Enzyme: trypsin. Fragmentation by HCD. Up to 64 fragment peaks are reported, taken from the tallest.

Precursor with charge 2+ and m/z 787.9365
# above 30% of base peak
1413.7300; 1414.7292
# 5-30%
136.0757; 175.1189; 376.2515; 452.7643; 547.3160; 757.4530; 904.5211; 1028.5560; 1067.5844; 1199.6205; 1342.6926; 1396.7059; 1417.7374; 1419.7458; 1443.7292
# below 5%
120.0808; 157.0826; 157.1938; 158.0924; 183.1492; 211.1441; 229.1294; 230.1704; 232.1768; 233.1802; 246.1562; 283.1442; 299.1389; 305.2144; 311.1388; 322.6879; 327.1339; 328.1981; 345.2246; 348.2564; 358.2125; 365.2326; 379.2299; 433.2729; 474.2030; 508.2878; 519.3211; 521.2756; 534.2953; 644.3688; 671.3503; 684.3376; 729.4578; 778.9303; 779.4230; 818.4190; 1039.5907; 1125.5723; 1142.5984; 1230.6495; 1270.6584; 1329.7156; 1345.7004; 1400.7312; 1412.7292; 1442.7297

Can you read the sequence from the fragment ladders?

Precursor: m/z 787.9365; charge: 2+; neutral mass: 1573.858 Da.

y ions, from the C-terminus, starting at water plus a proton (19.018):
y1 175.1189: +156.1011 = R
y2 246.1562: +71.0373 = A
y3 345.2246: +99.0684 = V
y4 508.2878: +163.0632 = Y
y5 671.3503: +163.0625 = Y
y6 818.4190: +147.0687 = F
y8 1028.5560: +210.1370 = a mass that would fit L/I + P
y9 1142.5984: +114.0424 = N
y10 1199.6205: +57.0221 = G
Subtract the last y ion from the whole peptide (MH+): 375.25 = A with the terminal +304.21

b ladder, read from the N-terminal end, beginning with a proton (1.007):
b1 376.2515: +375.2442 = A with the terminal +304.21
b2 433.2729: +57.0214 = G
b3 547.3160: +114.0431 = N
b4 644.3688: +97.0528 = P
b5 757.4530: +113.0842 = L/I
b6 904.5211: +147.0681 = F
b7 1067.5844: +163.0633 = Y
b8 1230.6495: +163.0651 = Y
b9 1329.7156: +99.0661 = V
Interval from the last b ion to the full peptide (MH+ less H2O): 227.14 = a mass that would fit A + R, or L/I + N, or Q + V

Match = (+304.21)-AGNPIFYYVAR, mass (calc.) = 1573.858 Da. These steps cannot tell L from I.

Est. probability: 0.99
Fragment assignments:
120.0808  immonium F
136.0757  immonium Y
158.0924  y1-NH3
175.1189  y1
229.1294  y2-NH3
246.1562  y2
305.2144  cleaved tag
328.1981  y3-NH3
345.2246  y3
348.2564  a1
358.2125  int. PIF
376.2515  b1
433.2729  b2
474.2030  int. FYY
508.2878  y4
519.3211  a3
521.2756  int. PIFY
547.3160  b3
644.3688  b4
671.3503  y5
684.3376  int. PIFYY
729.4578  a5
757.4530  b5
778.9303  p-H2O^2
779.4230  p-NH3^2
818.4190  y6
904.5211  b6
1028.5560  y8
1039.5907  a7
1067.5844  b7
1125.5723  y9-NH3
1142.5984  y9
1199.6205  y10
1230.6495  b8
1329.7156  b9